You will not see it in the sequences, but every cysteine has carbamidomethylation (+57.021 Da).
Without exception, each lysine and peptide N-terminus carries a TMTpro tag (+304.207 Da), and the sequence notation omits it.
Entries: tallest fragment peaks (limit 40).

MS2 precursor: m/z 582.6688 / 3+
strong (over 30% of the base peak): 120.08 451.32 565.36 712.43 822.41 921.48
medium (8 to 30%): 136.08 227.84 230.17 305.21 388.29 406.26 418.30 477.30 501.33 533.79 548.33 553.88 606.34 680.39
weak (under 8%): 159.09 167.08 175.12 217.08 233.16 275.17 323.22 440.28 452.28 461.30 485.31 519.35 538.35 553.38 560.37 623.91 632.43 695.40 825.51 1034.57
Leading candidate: TAETDVLFNK
Confidence: very strong
Alternative assignments: none in contention
Modified residues: only the fixed ones
Formula: C66[13C]14H130N14[15N]4O24
Calculated monoisotopic mass: 1744.9856 Da
Matched intensity: 65%
Backbone bonds with an ion: 8 of 9
Precursor neutral mass: 1744.985 Da
Annotation: {"b5": 822.41, "imm(F)": 120.08, "y1": 451.32, "y2": 565.36, "y3": 712.43, "b6": 921.48, "b3": 606.34, "b2": 477.30, "tag ion": 305.21, "b1": 406.26, "y2-NH3": 548.33, "b7": 1034.57, "y4": 825.51, "TD internal": 217.08, "y3-NH3": 695.40}

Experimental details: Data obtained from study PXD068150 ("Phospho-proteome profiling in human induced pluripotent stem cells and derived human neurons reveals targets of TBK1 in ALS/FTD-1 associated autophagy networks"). The sample is from Homo sapiens. The sample: method: TMTpro 18-plex, Orbitrap HCD MS2. The protease here was trypsin. Peptides were fragmented with HCD.